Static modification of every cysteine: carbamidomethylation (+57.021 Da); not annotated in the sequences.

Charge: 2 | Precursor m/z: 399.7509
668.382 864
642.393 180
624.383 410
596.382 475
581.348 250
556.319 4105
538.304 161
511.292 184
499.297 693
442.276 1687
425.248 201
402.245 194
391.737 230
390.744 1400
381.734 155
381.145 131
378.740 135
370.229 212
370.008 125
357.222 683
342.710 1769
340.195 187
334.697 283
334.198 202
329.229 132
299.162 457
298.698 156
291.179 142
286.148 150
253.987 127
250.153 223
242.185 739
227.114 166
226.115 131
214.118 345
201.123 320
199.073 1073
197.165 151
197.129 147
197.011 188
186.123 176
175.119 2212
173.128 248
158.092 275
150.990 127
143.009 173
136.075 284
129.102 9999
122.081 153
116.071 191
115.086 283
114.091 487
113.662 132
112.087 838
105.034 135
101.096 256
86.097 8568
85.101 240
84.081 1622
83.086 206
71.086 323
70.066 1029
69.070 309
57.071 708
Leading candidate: ISRPGLR
Certainty: likely, 70%
Observed mass: 797.487 Da
Assignments: 175.119 (y1), 442.276 (y4), 201.123 (b2), 357.222 (b3), 511.292 (b5), 624.383 (b6), 158.092 (y1-NH3), 425.248 (y4-NH3), 581.348 (y5-NH3), 291.179 (y5-NH3++), 668.382 (y6-NH3), 334.198 (y6-H2O++), 334.697 (y6-NH3++), 340.195 (b3-NH3), 173.128 (a2), 329.229 (a3), 596.382 (a6), 390.744 (precursor-H2O++), 70.066 (immonium P), 86.097 (immonium L/I), 112.087 (immonium R-NH3)

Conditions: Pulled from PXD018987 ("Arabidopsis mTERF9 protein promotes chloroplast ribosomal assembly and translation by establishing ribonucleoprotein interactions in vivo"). Source species: Arabidopsis thaliana. Digestion of the proteins employed trypsin. Note that the instrument was Q Exactive.